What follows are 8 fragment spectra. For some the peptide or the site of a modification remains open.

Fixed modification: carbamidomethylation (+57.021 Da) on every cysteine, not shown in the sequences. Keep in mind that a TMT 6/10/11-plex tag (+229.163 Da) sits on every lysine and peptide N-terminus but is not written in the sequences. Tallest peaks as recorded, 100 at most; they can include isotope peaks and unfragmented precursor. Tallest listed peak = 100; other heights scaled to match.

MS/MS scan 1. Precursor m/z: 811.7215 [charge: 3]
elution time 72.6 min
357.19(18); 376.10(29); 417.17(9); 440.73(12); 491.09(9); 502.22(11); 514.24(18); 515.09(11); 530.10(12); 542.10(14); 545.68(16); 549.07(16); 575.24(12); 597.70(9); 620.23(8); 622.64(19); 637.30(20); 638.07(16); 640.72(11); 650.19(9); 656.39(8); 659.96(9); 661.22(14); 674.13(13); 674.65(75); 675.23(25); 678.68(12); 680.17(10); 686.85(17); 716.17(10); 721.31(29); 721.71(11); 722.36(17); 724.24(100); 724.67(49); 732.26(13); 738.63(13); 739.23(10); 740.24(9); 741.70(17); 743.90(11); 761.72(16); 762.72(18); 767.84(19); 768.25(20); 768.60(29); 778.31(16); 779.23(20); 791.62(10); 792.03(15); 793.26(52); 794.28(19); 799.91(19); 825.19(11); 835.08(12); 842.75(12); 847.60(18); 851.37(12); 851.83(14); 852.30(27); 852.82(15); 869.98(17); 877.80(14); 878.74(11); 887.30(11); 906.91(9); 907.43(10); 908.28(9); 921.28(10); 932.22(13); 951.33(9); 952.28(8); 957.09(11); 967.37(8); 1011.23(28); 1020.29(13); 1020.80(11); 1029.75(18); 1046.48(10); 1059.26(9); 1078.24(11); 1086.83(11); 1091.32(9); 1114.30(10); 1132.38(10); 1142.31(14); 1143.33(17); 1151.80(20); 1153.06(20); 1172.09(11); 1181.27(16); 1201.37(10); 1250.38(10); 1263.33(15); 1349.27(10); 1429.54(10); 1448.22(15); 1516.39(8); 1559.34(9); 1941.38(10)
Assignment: unknown

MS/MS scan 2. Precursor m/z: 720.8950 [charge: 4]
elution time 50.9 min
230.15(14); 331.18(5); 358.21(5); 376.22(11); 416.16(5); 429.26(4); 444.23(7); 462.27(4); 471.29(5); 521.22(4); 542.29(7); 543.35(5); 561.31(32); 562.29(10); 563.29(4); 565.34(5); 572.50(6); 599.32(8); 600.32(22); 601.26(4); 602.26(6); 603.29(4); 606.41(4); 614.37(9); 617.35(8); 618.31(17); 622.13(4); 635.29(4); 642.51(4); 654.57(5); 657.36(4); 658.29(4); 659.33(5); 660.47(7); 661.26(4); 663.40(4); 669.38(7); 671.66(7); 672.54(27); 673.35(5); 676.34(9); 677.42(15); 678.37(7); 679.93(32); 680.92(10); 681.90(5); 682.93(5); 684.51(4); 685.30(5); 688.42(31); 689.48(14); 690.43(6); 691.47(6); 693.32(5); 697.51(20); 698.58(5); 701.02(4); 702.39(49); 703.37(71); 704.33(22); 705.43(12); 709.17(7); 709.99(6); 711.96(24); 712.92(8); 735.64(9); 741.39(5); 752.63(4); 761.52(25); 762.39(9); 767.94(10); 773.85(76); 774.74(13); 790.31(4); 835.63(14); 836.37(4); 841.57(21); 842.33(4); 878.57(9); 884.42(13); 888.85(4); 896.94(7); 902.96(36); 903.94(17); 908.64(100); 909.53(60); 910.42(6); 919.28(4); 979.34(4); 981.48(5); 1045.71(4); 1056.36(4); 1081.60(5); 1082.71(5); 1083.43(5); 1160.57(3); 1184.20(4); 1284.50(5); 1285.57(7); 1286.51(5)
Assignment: QGAGATNGKDKTSGENDGQK picked at isotope +1 (fair, 65%) or QGAGATN(deam)GKDKTSGENDGQK (speculative, 30%)
Deamidation and a 13C precursor both add about 1 Da.
Organism: Homo sapiens
Peak annotations for the first candidate: b(17)+++ at 773.85 | y(3) at 561.31 | b(10)++ at 679.93 | y(10)++ at 761.52 | y(19)+++ at 841.57 | b(15)+++ or b(6)-H2O at 697.51 | b(19)+++ or y(19)-H2O+++ at 835.63 | y(1) at 376.22 | y(3) isotope at 562.29 | y(4) at 676.34 | b(5) at 614.37 | b(16)+++ at 735.64 | y(5) at 790.31

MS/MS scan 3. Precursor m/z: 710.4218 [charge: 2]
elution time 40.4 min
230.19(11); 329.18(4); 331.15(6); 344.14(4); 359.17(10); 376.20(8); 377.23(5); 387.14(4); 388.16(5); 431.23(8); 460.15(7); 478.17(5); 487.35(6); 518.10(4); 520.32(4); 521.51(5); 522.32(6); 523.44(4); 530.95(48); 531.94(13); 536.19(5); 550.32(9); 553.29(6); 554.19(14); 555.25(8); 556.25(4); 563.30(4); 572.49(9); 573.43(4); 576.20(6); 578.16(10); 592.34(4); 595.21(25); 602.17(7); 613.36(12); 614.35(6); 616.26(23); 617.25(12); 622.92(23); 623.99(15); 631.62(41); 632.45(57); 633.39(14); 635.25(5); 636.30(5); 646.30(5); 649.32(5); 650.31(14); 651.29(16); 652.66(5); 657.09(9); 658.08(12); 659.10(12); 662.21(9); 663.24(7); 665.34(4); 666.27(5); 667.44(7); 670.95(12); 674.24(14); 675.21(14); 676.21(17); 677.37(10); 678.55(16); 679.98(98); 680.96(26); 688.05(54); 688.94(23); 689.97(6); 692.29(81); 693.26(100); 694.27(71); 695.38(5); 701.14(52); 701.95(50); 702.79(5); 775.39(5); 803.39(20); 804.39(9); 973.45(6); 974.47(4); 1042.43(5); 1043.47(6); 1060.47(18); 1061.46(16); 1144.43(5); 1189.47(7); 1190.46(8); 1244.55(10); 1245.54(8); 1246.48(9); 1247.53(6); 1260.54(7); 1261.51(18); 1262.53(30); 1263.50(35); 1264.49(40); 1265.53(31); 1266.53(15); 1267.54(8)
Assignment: ESKPAATTR picked at isotope +1 (tentative, 45%)
Peak annotations: p-H2O++ at 701.14 | y(8)++ at 530.95 | y(6) at 616.26 | b(8)++ at 622.92 | b(3) at 803.39 | y(8) at 1060.47 | y(6) isotope at 617.25 | b(8) at 1244.55 | b(1) at 359.17 | b(7)++ at 572.49 | b(3) isotope at 804.39 | y(4)-NH3 at 431.23 | b(8) isotope at 1245.54 | y(8)-NH3 at 1043.47 | a(1) at 331.15 | y(7)++ at 487.35 | y(7) at 973.45 | a(3) at 775.39 | y(7) isotope at 974.47

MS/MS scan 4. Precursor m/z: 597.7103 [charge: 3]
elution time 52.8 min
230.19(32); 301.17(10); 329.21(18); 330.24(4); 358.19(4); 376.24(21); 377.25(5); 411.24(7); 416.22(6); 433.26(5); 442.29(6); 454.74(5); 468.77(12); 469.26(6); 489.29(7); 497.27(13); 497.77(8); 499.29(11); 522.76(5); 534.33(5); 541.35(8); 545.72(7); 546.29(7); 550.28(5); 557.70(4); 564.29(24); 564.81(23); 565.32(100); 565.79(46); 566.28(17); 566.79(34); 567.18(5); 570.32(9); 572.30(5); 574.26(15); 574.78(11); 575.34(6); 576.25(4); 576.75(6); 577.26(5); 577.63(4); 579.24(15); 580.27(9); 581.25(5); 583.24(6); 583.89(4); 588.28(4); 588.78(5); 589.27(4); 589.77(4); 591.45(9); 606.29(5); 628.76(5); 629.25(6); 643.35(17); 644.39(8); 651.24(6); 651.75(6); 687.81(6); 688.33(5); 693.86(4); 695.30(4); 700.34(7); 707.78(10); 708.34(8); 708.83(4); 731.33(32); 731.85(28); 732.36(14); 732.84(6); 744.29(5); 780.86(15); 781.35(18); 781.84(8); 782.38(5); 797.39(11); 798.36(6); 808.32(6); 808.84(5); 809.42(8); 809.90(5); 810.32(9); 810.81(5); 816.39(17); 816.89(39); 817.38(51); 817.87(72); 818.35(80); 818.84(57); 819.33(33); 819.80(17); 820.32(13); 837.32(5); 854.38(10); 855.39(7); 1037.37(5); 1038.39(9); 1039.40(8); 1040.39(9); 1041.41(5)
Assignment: VSYKGPGPGIK picked at isotope +1 (firm, 99%)
Calculated monoisotopic mass: 1789.1070 Da
Explained intensity: 26%
Organism: Homo sapiens
Residues whose order the peaks leave open: none
Peak annotations: b(7)-H2O++ at 565.32 | y(10)++ at 731.33 | y(1) at 376.24 | b(1) at 329.21 | y(4) at 643.35 | b(3) at 579.24 | b(7)++ at 574.26 | b(5)++ at 497.27 | b(4)++ at 468.77 | y(6) at 797.39 | a(1) at 301.17 | b(10)++ at 707.78 | y(7) at 854.38 | p-H2O+++ at 591.45 | y(4) isotope at 644.39 | y(5) at 700.34 | y(3) at 546.29 | y(2) at 489.29 | y(6) isotope at 798.36 | b(2) at 416.22 | y(1) isotope at 377.25

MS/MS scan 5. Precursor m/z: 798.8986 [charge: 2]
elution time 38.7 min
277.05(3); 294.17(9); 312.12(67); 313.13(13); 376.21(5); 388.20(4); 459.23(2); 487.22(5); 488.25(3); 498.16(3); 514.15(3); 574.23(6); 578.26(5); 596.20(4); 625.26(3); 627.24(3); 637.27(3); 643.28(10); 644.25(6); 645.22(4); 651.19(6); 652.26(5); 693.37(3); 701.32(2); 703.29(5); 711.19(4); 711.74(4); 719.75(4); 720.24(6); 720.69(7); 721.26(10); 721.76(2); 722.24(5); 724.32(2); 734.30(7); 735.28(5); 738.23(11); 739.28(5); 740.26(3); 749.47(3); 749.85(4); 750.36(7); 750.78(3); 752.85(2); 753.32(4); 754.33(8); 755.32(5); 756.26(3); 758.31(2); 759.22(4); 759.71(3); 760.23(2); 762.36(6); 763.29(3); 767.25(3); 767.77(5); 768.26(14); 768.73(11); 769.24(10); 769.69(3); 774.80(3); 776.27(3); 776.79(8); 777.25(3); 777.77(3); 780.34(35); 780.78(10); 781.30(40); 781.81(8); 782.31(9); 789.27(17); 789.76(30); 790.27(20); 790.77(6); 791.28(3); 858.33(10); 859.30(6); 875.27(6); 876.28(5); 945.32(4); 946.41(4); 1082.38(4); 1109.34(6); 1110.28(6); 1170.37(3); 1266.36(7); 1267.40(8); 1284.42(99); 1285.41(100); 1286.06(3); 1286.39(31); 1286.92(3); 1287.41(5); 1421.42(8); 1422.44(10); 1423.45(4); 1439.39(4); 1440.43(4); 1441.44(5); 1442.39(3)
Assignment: GTVSFHSHSDHR picked at isotope +1 (firm, 99%)
Calculated monoisotopic mass: 1594.7803 Da
Explained intensity: 46%
Residues whose order the peaks leave open: G1-T2, S9-D10, H11-R12
Peak annotations: b(10) isotope at 1285.41 | b(10) at 1284.42 | y(2) at 312.12 | p-NH3++ at 790.27 | p-H2O++ at 789.27 | y(6) at 738.23 | b(5) at 721.26 | b(6) at 858.33 | y(2)-H2O at 294.17 | y(7) at 875.27 | y(6)-H2O at 720.24 | y(9) at 1109.34 | b(6) isotope at 859.30 | y(5) at 651.19 | b(4) at 574.23 | y(6) isotope at 739.28 | b(5)-H2O at 703.29 | b(3) at 487.22 | b(7) at 945.32 | b(8) at 1082.38 | b(2) at 388.20 | a(5) at 693.37 | y(4) at 514.15 | a(3) at 459.23

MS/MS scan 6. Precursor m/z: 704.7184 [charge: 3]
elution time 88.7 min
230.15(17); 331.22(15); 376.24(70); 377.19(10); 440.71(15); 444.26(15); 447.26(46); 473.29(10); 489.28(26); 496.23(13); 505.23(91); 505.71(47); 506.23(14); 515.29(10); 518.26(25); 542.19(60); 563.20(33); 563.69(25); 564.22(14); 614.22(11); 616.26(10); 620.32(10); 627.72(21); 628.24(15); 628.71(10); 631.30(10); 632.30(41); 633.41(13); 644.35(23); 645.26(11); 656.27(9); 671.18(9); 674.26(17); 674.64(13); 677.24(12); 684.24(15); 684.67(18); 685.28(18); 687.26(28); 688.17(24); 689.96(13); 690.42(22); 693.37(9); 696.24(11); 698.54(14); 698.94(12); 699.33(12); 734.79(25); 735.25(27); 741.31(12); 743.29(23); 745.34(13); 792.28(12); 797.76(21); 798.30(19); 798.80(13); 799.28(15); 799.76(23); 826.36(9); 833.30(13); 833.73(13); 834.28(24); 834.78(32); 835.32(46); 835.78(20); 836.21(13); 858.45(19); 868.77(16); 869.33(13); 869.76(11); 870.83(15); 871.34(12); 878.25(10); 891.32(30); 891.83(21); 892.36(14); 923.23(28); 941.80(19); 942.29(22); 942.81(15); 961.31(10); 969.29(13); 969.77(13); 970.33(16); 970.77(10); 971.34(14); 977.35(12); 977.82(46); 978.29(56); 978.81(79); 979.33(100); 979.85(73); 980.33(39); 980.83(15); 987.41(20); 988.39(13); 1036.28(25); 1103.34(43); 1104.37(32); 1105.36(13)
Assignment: TIAECLADELINAAK plus a sodium ion in place of a proton (+21.982 Da), site not determined (good, 90%)
Peak annotations: y(1) at 376.24 | y(13)++ at 835.32 | y(2) at 447.26 | y(4) at 632.30 | b(8)++ or y(8)++ at 563.20 | y(14)++ at 891.32 | y(11)++ at 734.79 | y(3) at 518.26 | b(4) at 644.35 | b(9)++ at 627.72 | y(7) at 987.41 | y(6) at 858.45 | b(1) at 331.22 | b(10)++ at 684.24 | b(2) at 444.26 | y(4) isotope at 633.41 | y(5) at 745.34 | p-H2O+++ at 698.94 | b(4) isotope at 645.26 | b(3) at 515.29 | y(1) isotope at 377.19

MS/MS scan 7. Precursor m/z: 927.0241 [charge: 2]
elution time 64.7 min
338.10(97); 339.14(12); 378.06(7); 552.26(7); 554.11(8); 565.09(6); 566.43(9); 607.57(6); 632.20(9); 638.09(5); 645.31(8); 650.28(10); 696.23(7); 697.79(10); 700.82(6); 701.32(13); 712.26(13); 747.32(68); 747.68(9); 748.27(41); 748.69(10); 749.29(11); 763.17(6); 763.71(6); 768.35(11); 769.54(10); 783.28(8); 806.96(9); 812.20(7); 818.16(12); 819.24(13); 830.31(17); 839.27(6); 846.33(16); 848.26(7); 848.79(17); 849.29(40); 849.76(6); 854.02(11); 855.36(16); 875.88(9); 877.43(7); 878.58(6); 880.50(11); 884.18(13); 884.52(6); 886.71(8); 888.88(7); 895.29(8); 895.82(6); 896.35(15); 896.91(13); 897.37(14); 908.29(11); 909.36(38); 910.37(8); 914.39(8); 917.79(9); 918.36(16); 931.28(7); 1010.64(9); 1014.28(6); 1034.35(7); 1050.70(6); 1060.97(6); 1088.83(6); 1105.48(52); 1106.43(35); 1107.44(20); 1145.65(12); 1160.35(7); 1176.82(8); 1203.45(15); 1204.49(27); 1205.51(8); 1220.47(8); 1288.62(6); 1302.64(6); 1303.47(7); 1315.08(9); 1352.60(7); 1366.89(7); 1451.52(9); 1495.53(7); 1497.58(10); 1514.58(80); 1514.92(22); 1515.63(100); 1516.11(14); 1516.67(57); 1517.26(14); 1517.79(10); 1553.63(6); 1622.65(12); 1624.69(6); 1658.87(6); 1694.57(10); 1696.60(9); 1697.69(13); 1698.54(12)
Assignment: ATVMDVKPVDYR picked at isotope +1 (firm, 99%)
Calculated monoisotopic mass: 1851.0330 Da
Explained intensity: 27%
Organism: Homo sapiens
Residues whose order the peaks leave open: A1-M4, K7-P8, V9-D10, Y11-R12
Peak annotations: y(2) at 338.10 | b(10) at 1514.58 | b(5) at 747.32 | y(7) at 1105.48 | y(7) isotope at 1106.43 | b(6) at 846.33 | b(7) or y(8)-NH3 at 1203.45 | b(10)-NH3 at 1497.58 | b(4) at 632.20 | y(8) at 1220.47 | y(4) at 552.26

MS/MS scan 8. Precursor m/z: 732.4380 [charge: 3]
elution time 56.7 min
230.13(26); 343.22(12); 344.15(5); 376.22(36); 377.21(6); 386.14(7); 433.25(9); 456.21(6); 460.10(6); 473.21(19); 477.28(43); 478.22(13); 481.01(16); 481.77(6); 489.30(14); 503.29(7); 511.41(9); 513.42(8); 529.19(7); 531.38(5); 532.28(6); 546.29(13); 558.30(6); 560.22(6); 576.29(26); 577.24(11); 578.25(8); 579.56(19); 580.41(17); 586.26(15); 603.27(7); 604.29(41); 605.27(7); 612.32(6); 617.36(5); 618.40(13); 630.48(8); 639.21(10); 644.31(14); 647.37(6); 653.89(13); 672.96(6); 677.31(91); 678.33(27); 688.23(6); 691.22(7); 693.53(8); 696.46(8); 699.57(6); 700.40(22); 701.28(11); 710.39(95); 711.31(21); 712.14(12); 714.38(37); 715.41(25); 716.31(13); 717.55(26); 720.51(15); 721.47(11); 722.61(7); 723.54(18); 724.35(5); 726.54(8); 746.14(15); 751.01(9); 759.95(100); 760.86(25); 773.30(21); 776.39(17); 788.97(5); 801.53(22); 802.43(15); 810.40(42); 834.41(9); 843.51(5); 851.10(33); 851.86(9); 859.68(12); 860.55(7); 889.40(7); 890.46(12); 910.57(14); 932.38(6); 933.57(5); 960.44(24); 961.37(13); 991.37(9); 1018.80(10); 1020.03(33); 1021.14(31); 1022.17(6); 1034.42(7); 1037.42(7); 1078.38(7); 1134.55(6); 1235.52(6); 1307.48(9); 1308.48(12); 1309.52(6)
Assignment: KSTGGAPTFNVTVTK (firm, 99%)
Calculated monoisotopic mass: 2194.2930 Da
Explained intensity: 45%
Organism: Homo sapiens
Residues whose order the peaks leave open: K1-G5
Peak annotations: b(11)++ at 759.95 | b(10)++ at 710.39 | y(4) at 677.31 | y(2) at 477.28 | b(12)++ at 810.40 | y(1) at 376.22 | b(13)-H2O++ at 851.10 | y(4) isotope at 678.33 | y(3) at 576.29 | b(6) at 960.44 | b(12)-H2O++ at 801.53 | y(5) at 776.39 | b(6)++ at 481.01 | b(14)++ at 910.57 | b(9)-H2O++ at 644.31 | b(6) isotope at 961.37 | y(2) isotope at 478.22 | y(9)++ at 618.40 | y(6) at 890.46 | y(3) isotope at 577.24 | b(11)-H2O++ at 751.01 | b(5) at 889.40 | y(7) at 1037.42 | b(7)++ at 529.19 | y(1) isotope at 377.21 | y(9) at 1235.52 | y(3)-H2O at 558.30

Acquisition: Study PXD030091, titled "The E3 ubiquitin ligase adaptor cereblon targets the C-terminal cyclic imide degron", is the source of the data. The study's record names Homo sapiens and Bos taurus. The study maps C-terminal cyclic imide post-translational modifications in proteins and tests whether the E3 ligase adaptor cereblon recognises them as degrons. Proteomes of tissues (red blood cells, bovine lens) and human cell lines were profiled by TMT-labelled quantitative proteomics to see how cereblon regulates these modifications globally. Conditions of this sample: strain: MM.1S; material: cells. Peptides were produced with trypsin as the protease. Data were collected with CID fragmentation on Orbitrap Fusion Lumos. Expect fragment mass errors of up to 0.5 m/z.